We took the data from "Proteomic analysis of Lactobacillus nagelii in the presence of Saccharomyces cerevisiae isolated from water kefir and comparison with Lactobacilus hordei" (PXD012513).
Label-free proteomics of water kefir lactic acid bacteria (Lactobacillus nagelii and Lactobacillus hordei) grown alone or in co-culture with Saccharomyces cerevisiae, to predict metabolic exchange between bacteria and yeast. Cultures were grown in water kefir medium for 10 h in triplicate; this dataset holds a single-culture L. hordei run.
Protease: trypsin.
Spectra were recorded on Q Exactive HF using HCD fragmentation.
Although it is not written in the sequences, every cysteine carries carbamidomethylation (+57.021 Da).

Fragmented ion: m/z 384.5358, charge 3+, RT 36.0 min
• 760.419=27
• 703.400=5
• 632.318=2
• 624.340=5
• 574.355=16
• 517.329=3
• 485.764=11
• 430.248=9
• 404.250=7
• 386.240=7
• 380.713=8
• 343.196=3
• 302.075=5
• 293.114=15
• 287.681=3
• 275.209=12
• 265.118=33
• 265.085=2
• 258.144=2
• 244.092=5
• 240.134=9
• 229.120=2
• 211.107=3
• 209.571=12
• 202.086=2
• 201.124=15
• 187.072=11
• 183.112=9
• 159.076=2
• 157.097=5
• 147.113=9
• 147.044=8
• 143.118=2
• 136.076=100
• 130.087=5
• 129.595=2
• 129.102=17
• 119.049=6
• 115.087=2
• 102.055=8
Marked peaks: 102.055 is Imm-E, 129.102 is y1-H2O, 129.595 is y2-NH3++, 130.087 is y1-NH3, 136.076 is Imm-Y, 147.113 is y1, 157.097 is VG internal, 159.076 is GE-CO internal, 187.072 is GE internal, 201.124 is EV-CO internal, 211.107 is EV-H2O internal, 229.120 is EV internal, 240.134 is EK-H2O internal, 244.092 is GEG internal, 258.144 is EK internal, 265.118 is a2, 275.209 is y2, 287.681 is y5++, 293.114 is b2, 343.196 is y6-H2O++, 380.713 is y7++, 386.240 is y3-H2O, 404.250 is y3, 430.248 is y8++, 485.764 is y9-H2O++, 517.329 is y4, 574.355 is y5, 703.400 is y6, 760.419 is y7
Candidate: YEVGEGIEKK (prob. 99%)
Modified residues: none | Elemental formula: C51H82N12O18 | Error: -1.2 ppm | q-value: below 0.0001 | Source protein: Elongation factor Ts (tsf, A0A3Q8CM13) | Species: Liquorilactobacillus hordei